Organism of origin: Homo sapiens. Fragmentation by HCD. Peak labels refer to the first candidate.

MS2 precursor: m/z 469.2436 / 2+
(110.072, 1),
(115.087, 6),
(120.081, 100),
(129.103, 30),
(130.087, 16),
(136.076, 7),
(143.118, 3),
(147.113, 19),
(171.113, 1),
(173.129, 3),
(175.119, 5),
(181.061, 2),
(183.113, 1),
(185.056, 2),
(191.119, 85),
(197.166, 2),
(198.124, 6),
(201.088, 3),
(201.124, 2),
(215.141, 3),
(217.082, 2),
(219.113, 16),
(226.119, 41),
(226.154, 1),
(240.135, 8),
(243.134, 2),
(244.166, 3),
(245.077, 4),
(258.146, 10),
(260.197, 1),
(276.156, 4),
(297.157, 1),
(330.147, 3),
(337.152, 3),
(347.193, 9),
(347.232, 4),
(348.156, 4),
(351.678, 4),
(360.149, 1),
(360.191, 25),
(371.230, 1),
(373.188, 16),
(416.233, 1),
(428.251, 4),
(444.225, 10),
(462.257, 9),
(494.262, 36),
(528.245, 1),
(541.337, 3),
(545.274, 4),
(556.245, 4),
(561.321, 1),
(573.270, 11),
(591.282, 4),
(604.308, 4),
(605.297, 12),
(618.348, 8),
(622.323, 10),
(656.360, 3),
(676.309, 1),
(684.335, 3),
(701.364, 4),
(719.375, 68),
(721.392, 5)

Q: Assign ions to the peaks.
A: 120.081 imm(F), 191.119 a2, 719.375 y6, 226.119 int. PQ, 494.262 y4, 129.103 y1-H2O, 360.191 y6²⁺, 147.113 y1, 373.188 int. FPQ, 130.087 y1-NH3, 219.113 b2, 605.297 y5-NH3, 573.270 int. PQFAE, 258.146 y2-H2O, 444.225 b4, 622.323 y5, 347.193 y3, 198.124 int. PQ-CO, 351.678 y6-NH3²⁺, 604.308 y5-H2O, 276.156 y2, 348.156 int. FAE, 701.364 y6-H2O, 201.088 int. AE, 330.147 int. FAE-H2O, 416.233 a4

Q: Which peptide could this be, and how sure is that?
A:
1) AFPQFAEK - 0.99

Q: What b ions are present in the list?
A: b2 and b4.

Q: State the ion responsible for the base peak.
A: That peak, m/z 120.081, is imm(F): the immonium ion of phenylalanine.

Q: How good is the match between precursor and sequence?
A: A theoretical m/z of 469.2425 puts the error at +2.3 ppm.

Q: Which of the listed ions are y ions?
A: y1, y2, y3, y4, y5 and y6.